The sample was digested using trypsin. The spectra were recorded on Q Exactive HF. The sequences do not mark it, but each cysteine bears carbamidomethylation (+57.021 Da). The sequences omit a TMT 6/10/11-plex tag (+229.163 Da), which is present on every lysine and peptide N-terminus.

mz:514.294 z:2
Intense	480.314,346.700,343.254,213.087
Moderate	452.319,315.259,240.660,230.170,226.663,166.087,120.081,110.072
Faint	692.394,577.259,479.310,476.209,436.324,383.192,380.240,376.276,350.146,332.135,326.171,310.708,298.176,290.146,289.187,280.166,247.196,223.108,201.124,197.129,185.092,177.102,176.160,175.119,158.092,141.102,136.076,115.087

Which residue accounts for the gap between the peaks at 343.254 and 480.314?
A residue mass of 137.059, that of histidine (H), matches the observed gap of 137.060.

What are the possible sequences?
LHPDLGF
Chance of being right: 95%

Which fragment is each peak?
m/z 480.31: b2
m/z 346.70: b4++
m/z 343.25: b1
m/z 213.09: int PD
m/z 230.17: tag ion
m/z 452.32: a2
m/z 120.08: immonium F
m/z 315.26: a1
m/z 110.07: immonium H
m/z 166.09: y1
m/z 692.39: b4
m/z 185.09: int PD-CO
m/z 223.11: y2
m/z 326.17: int PDL
m/z 350.15: int HPD
m/z 383.19: int PDLG